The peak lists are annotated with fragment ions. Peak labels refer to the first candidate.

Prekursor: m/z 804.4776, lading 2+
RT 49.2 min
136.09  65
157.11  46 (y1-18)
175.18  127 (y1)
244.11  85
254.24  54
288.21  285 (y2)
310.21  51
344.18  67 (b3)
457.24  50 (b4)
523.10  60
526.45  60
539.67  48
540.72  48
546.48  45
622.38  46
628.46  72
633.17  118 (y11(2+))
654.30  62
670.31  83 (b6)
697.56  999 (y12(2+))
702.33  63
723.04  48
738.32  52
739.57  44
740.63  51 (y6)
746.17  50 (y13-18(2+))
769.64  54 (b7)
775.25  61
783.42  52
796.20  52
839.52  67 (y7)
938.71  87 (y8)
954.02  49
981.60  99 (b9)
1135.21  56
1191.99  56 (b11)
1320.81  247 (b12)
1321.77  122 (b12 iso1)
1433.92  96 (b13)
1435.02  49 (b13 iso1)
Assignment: VDELGRVVLPIELR
Chance of being right: 99%
Next best: none
Molecular formula: C72H126N20O21
Intensity explained: 70%
Backbone bonds with an ion: 10 of 13
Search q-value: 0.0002
Order not fixed by the main ion series: V1-D2, G5-R6, P10-I11

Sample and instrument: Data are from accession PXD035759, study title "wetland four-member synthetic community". The sample: organism: Ruminiclostridium cellulolyticum + Desulfovibrio vulgaris + Methanospirillum hungatei + Methanosaeta concilii; strain: H10 + Hildenborough + JF-1 + GP6; material: cells (quad-culture cell pellet); medium: modified VM medium with 10 g/L cellulose. Enzyme: trypsin. Instrument: LTQ Orbitrap Elite (fragmentation by HCD). Low-resolution MS/MS; allow 0.5 m/z on fragment masses.